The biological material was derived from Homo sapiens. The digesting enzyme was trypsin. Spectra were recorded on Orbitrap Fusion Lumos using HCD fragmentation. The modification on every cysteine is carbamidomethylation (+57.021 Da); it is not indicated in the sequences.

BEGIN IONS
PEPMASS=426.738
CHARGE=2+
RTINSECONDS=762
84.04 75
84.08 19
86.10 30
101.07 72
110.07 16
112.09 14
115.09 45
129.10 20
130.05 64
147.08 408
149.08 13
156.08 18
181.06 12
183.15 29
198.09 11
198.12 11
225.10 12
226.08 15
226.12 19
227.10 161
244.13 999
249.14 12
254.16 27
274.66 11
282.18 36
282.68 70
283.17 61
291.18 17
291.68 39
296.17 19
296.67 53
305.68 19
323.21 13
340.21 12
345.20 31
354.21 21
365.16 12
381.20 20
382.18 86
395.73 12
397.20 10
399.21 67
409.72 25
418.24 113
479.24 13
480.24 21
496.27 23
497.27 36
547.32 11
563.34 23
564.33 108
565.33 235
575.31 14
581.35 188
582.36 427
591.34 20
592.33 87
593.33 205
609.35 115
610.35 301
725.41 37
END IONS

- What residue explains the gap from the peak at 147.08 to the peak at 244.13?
  The separation is 97.05, consistent with proline (P) at residue mass 97.05.

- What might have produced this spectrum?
    QNRPIPQ, fairly confident

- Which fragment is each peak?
  y2 at 244.13; y1 at 147.08; a5 at 581.35; y2-17 at 227.10; b5 at 609.35; b5-17 at 592.33; b3-17 at 382.18; imm. Q-17 at 84.04; a1 at 101.07; b3 at 399.21; y1-17 at 130.05; imm. L/I at 86.10; int(RP) at 254.16; b4 at 496.27; b5-18 at 591.34; b3-18 at 381.20; b5-18^2 at 296.17; y2-18 at 226.12; b2-17 at 226.08; imm. R-17 at 112.09; b4-17 at 479.24; b2-18 at 225.10

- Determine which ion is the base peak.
  m/z: 244.13 | Ion: y2 | Description: the last 2 residues (PQ), charge 1+

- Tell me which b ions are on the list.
  b3, b4 and b5.